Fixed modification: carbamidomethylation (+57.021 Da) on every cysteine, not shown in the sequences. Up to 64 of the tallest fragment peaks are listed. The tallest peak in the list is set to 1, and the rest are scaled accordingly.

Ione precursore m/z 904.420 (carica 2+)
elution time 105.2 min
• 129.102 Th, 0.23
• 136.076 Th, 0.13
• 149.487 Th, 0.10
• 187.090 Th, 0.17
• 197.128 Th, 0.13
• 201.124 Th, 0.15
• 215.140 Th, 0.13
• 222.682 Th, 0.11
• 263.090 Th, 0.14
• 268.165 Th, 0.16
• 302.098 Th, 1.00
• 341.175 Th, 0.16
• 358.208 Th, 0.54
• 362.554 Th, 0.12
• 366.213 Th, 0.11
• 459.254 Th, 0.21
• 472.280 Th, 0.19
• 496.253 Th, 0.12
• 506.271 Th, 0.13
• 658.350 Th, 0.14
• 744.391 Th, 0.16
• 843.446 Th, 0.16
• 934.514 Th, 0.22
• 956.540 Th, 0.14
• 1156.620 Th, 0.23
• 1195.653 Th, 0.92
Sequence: MMEEMEAIVDAVTPNK
Confidence in the match: probable, 90%
Mods: none | Molecular formula: C75H126N18O27S3 | Theoretical neutral mass: 1806.8202 Da | Bonds covered: 7 of 15 | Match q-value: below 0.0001 | Protein: At1g17490/F1L3_4 (At1g17490, Q9LNQ6) | Location: 58-73 | Protein's organism: Arabidopsis thaliana | Precursor neutral mass: 1806.825 Da | Residues whose order the peaks leave open: E3-M5, E6-A7, D10-V12, P14-K16
Peaks accounted for:
* 358.208 = y3
* 1156.620 = y11
* 129.102 = y1-H2O
* 459.254 = y4
* 744.391 = y7
* 843.446 = y8
* 956.540 = y9
* 263.090 = b2

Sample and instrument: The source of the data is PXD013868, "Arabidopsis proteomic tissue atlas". Source species: Arabidopsis thaliana. Sample conditions: strain: Columbia-0; genotype: wild type. Proteins were subjected to digestion with trypsin. Instrument used: Q Exactive HF. Fragmentation used: HCD.